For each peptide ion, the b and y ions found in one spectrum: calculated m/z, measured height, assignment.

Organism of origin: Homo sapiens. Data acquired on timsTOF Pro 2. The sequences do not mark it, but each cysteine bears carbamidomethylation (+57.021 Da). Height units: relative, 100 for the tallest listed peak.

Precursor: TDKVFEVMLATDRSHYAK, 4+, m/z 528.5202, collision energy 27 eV
Masse 524.7621, Int. 100 y9++
Masse 834.4141, Int. 99 y14++
Masse 381.2133, Int. 89 y3
Masse 444.2453, Int. 86 b4
Masse 646.8244, Int. 85 y11++
Masse 819.4247, Int. 82 b7
Masse 950.4652, Int. 80 b8
Masse 489.2436, Int. 77 y8++
Masse 1048.5171, Int. 59 y9
Masse 345.1768, Int. 56 b3
Masse 720.3563, Int. 46 b6
Masse 876.4323, Int. 42 y7
Masse 696.3586, Int. 34 y12++
Masse 581.3042, Int. 29 y10++

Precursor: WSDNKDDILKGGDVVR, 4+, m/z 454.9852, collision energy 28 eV
Masse 602.3256, Int. 100 y6
Masse 843.5047, Int. 25 y8
Masse 730.4206, Int. 21 y7
Masse 373.2558, Int. 16 y3
Masse 274.1874, Int. 13 y2
Masse 545.3042, Int. 12 y5
Masse 593.8250, Int. 12 y11++
Masse 478.7980, Int. 10 y9++
Masse 365.7140, Int. 10 y7++
Masse 1186.6426, Int. 9 y11
Masse 488.2827, Int. 8 y4
Masse 714.8939, Int. 8 y13++
Masse 316.1454, Int. 6 b5++
Masse 956.5887, Int. 5 y9
Masse 1071.6157, Int. 5 y10
Masse 503.1885, Int. 5 b4
Masse 657.8724, Int. 5 y12++
Masse 422.2560, Int. 4 y8++
Masse 861.3373, Int. 4 b7

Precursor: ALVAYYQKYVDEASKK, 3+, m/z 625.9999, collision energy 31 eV
Masse 562.3195, Int. 100 y5
Masse 846.4356, Int. 83 y14++
Masse 796.9014, Int. 74 y13++
Masse 534.2902, Int. 54 y9++
Masse 355.2340, Int. 53 b4
Masse 679.8512, Int. 43 y11++
Masse 433.2769, Int. 43 y4
Masse 761.3828, Int. 43 y12++
Masse 681.3607, Int. 41 b6
Masse 600.3266, Int. 35 b10++
Masse 518.2973, Int. 31 b5
Masse 939.4782, Int. 31 y8
Masse 677.3464, Int. 29 y6
Masse 902.9776, Int. 28 y15++
Masse 776.4149, Int. 27 y7
Masse 1195.6317, Int. 27 y10
Masse 1067.5731, Int. 22 y9
Masse 284.1969, Int. 13 b3

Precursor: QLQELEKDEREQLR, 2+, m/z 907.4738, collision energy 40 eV
Masse 830.4479, Int. 100 y6
Masse 945.4749, Int. 95 y7
Masse 869.4727, Int. 80 b7
Masse 701.4053, Int. 73 y5
Masse 416.2616, Int. 58 y3
Masse 984.4996, Int. 46 b8
Masse 1073.5698, Int. 46 y8
Masse 1113.5422, Int. 41 b9

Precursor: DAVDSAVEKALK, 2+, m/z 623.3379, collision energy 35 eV
Masse 588.3715, Int. 100 y5
Masse 960.5360, Int. 98 y9
Masse 488.1987, Int. 96 b5
Masse 260.1969, Int. 83 y2
Masse 459.3289, Int. 79 y4
Masse 986.4789, Int. 75 b10
Masse 286.1397, Int. 73 b3
Masse 331.2340, Int. 64 y3
Masse 787.3469, Int. 43 b8
Masse 658.3043, Int. 12 b7

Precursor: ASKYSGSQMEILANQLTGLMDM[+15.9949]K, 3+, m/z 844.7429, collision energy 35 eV
Masse 811.3688, Int. 100 y7
Masse 535.2346, Int. 86 b10++
Masse 861.4300, Int. 81 b16++
Masse 732.3835, Int. 69 y13++
Masse 940.4645, Int. 69 b18++
Masse 1193.5580, Int. 66 b22++
Masse 740.8586, Int. 64 b14++
Masse 591.7766, Int. 61 b11++
Masse 405.1931, Int. 58 b8++
Masse 583.7808, Int. 54 y10++
Masse 683.8372, Int. 51 b13++
Masse 540.2156, Int. 47 y4
Masse 862.4250, Int. 47 y15++
Masse 409.1751, Int. 45 y3
Masse 804.8879, Int. 41 b15++
Masse 1069.4619, Int. 40 b10
Masse 710.3212, Int. 40 y6
Masse 809.3788, Int. 40 b8
Masse 924.4529, Int. 37 y8
Masse 1350.6755, Int. 35 y12
Masse 648.3187, Int. 34 b12++
Masse 926.4543, Int. 34 y16++
Masse 1480.7101, Int. 34 b14
Masse 911.9538, Int. 33 b17++
Masse 619.2994, Int. 32 y11++
Masse 940.4193, Int. 29 b9
Masse 537.2667, Int. 28 b5
Masse 1052.5115, Int. 27 y9
Masse 1182.5459, Int. 26 b11
Masse 1120.0403, Int. 24 b21++
Masse 1366.6671, Int. 22 b13
Masse 681.3203, Int. 20 b7
Masse 1295.6300, Int. 19 b12
Masse 653.2997, Int. 16 y5
Masse 1166.5544, Int. 14 y10

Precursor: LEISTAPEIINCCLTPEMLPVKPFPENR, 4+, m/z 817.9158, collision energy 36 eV
Masse 356.2180, Int. 100 b3
Masse 777.4109, Int. 92 y13++
Masse 759.3784, Int. 85 y6
Masse 884.4767, Int. 79 y15++
Masse 964.4921, Int. 75 y16++
Masse 1083.5946, Int. 65 y9
Masse 598.8430, Int. 63 y10++
Masse 664.3632, Int. 59 y11++
Masse 1044.5074, Int. 57 y17++
Masse 444.2403, Int. 56 y7++
Masse 615.3348, Int. 54 b6
Masse 827.9347, Int. 47 y14++
Masse 544.2977, Int. 45 b5
Masse 243.1339, Int. 42 b2
Masse 289.1619, Int. 40 y2
Masse 443.2500, Int. 39 b4
Masse 515.2573, Int. 39 y4
Masse 954.5142, Int. 38 b9
Masse 662.3256, Int. 36 y5
Masse 1101.5288, Int. 32 y18++
Masse 1158.0709, Int. 32 y19++
Masse 1214.6129, Int. 31 y20++
Masse 1067.5983, Int. 30 b10
Masse 712.3876, Int. 27 b7
Masse 841.4302, Int. 25 b8
Masse 1327.6606, Int. 25 y22++
Masse 986.5418, Int. 24 y8
Masse 1327.7191, Int. 22 y11
Masse 728.8845, Int. 22 y12++
Masse 887.4734, Int. 20 y7
Masse 1196.6786, Int. 19 y10
Masse 1363.1792, Int. 5 y23++

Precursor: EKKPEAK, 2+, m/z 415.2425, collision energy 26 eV
Masse 444.2453, Int. 100 y4
Masse 218.1499, Int. 60 y2
Masse 572.3402, Int. 52 y5
Masse 612.3351, Int. 49 b5
Masse 386.2398, Int. 46 b3
Masse 347.1925, Int. 43 y3
Masse 700.4352, Int. 32 y6

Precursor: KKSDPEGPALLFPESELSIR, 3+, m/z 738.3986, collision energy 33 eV
Masse 930.4891, Int. 100 y8
Masse 642.3533, Int. 53 b12++
Masse 465.7482, Int. 44 y8++
Masse 512.2771, Int. 35 b10++
Masse 459.2562, Int. 24 b4
Masse 568.8192, Int. 23 b11++
Masse 455.7351, Int. 20 b9++
Masse 539.2824, Int. 19 y9++
Masse 798.9171, Int. 19 b15++
Masse 685.3515, Int. 16 b6
Masse 1283.6995, Int. 16 b12
Masse 420.2165, Int. 15 b8++
Masse 488.3191, Int. 14 y4
Masse 704.3937, Int. 13 y6
Masse 690.8797, Int. 13 b13++
Masse 742.3730, Int. 13 b7
Masse 257.1972, Int. 13 b2
Masse 833.4363, Int. 12 y7
Masse 910.4629, Int. 12 b9
Masse 1023.5469, Int. 12 b10
Masse 829.4434, Int. 12 y15++
Masse 1136.6310, Int. 12 b11
Masse 617.3617, Int. 8 y5
Masse 1077.5575, Int. 8 y9
Masse 1190.6416, Int. 5 y10
Masse 1303.7256, Int. 4 y11

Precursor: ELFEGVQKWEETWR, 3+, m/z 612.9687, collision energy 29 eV
Masse 797.8860, Int. 100 y12++
Masse 1034.5054, Int. 47 y7
Masse 720.3311, Int. 46 y5
Masse 591.2885, Int. 39 y4
Masse 519.2449, Int. 33 b4
Masse 581.7856, Int. 28 y8++
Masse 659.8306, Int. 28 y10++
Masse 462.2459, Int. 27 y3
Masse 724.3519, Int. 27 y11++
Masse 1162.5640, Int. 24 y8
Masse 517.7563, Int. 24 y7++
Masse 631.3198, Int. 23 y9++
Masse 803.3934, Int. 20 b7
Masse 576.2664, Int. 17 b5
Masse 854.4281, Int. 17 y13++
Masse 906.4105, Int. 16 y6
Masse 390.2024, Int. 14 b3
Masse 675.3348, Int. 7 b6
Masse 1447.6964, Int. 7 y11